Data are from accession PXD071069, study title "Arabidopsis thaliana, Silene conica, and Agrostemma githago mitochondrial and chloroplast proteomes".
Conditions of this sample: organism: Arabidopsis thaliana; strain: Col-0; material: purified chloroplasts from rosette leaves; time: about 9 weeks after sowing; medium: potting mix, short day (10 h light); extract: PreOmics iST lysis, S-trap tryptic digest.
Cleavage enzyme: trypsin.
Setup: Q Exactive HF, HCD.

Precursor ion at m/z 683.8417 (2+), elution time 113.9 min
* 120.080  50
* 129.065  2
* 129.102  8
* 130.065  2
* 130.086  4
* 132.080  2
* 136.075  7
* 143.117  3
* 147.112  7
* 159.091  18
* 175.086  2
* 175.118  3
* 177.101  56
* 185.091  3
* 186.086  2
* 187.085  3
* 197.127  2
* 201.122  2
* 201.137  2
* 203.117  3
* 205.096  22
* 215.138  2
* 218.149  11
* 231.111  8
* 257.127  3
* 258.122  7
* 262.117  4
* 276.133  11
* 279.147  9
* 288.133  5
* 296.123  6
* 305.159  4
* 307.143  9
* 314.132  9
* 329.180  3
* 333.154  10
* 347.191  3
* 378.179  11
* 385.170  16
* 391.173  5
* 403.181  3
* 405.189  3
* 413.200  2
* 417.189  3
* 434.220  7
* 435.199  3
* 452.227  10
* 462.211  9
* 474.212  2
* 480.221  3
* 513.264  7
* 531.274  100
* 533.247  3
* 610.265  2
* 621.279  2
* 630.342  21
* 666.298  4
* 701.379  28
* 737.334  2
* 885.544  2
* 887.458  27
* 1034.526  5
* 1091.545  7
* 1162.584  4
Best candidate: GFAGFWAVPSEAK
Posterior probability: 99%
PTMs: none | Molecular formula: C66H91N15O17 | Calculated monoisotopic mass: 1365.6717 Da | Precursor error: -2.1 ppm | Bond coverage: 11 of 12 | Precursor neutral mass: 1365.669 Da | Residues whose order the peaks leave open: G1-F2
Explained peaks:
| m/z | ion |
|---|---|
| 120.080 | imm F |
| 129.065 | int. AG |
| 129.102 | y1-H2O+ |
| 130.086 | y1-NH3+ |
| 147.112 | y1+ |
| 159.091 | imm W |
| 177.101 | a2+ |
| 185.091 | int. PS |
| 187.085 | b2-H2O+ |
| 197.127 | int. VP |
| 201.122 | y2-NH3+ |
| 205.096 | b2+ |
| 218.149 | y2+ |
| 258.122 | b3-H2O+ |
| 276.133 | b3+ |
| 296.123 | int. PSE-H2O |
| 305.159 | a4+ |
| 314.132 | int. PSE |
| 329.180 | y3-H2O+ |
| 333.154 | b4+ |
| 347.191 | y3+ |
| 385.170 | int. PSEA |
| 391.173 | int. GFW |
| 405.189 | int. FWA |
| 413.200 | int. VPSE |
| 434.220 | y4+ |
| 452.227 | a5+ |
| 462.211 | b5-H2O+ |
| 480.221 | b5+ |
| 513.264 | y5-H2O+ |
| 531.274 | y5+ |
| 630.342 | y6+ |
| 666.298 | b6+ |
| 701.379 | y7+ |
| 737.334 | b7+ |
| 887.458 | y8+ |
| 1034.526 | y9+ |
| 1091.545 | y10+ |
| 1162.584 | y11+ |